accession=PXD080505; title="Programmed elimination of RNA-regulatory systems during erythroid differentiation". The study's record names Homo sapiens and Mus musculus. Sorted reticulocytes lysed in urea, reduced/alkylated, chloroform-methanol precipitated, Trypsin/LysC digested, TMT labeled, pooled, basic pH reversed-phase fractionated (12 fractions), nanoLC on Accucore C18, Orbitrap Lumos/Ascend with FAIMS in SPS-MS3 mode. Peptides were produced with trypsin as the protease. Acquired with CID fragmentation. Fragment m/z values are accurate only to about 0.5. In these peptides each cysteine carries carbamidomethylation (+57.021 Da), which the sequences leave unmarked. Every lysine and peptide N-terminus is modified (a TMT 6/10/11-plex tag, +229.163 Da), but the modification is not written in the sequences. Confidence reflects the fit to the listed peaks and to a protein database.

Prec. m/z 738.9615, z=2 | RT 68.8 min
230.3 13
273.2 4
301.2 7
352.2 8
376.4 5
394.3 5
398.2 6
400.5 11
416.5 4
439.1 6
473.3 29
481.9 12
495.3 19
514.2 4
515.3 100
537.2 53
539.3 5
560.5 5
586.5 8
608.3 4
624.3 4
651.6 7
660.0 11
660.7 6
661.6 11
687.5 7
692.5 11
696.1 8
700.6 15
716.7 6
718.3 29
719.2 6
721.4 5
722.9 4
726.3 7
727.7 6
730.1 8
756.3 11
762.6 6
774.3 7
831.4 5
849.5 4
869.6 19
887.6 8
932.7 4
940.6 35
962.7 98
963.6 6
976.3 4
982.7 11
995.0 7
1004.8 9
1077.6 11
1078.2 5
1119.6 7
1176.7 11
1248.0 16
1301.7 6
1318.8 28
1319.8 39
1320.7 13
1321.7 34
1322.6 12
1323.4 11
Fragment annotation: no ion series assigned
Possible peptides: no confident match
Observed mass: 1475.908 Da